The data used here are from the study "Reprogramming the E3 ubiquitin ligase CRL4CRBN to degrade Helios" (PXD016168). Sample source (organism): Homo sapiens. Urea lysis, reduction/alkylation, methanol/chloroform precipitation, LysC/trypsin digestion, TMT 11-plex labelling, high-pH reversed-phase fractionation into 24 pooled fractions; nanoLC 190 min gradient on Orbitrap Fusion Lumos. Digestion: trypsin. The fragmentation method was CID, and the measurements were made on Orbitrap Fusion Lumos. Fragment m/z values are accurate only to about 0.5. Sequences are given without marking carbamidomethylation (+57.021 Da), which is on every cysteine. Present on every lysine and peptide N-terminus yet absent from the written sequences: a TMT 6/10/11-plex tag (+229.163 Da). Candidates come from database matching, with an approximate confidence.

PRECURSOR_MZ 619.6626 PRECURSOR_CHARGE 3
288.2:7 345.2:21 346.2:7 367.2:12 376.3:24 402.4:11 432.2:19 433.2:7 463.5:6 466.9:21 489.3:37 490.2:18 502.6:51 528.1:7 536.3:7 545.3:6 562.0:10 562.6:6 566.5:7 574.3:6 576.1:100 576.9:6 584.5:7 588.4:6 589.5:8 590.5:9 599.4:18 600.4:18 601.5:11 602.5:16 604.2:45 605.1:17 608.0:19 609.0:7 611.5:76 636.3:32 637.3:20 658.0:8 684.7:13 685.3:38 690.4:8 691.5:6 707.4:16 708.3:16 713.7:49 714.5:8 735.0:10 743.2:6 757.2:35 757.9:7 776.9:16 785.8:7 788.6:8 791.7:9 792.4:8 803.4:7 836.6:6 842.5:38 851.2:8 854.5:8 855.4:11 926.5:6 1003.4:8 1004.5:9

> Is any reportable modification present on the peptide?
No modifications to list.

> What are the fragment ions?
288.2 y2 +LR, 345.2 y3 +G, 432.2 y4 +S, 489.3 y5 +G, 636.3 y6 +F, 707.4 y7 +A, 854.5 y8 +F, 584.5 y11^2 +IEA, 803.4 b7, 402.4 b7^2, 466.9 b8^2 +E, 1003.4 b9 +A, 502.6 b9^2, 576.1 b10^2 +F, 611.5 b11^2 +A, 685.3 b12^2 +F, 757.2 b14^2 +GS, 602.5 b11-H2O^2, 713.7 y14^2 or b13^2, 433.2 y4 isotope

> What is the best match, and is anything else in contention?
1) SGGTTGIEAFAFGSGLR, probability 0.99

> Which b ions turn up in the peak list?
b7, b8, b9, b10, b11, b12 and b14.

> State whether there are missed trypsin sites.
No missed sites.

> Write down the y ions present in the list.
y2, y3, y4, y5, y6, y7, y8 and y11.

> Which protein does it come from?
Histone-lysine N-methyltransferase SETD1A (SETD1A, O15047), residues 869 to 885.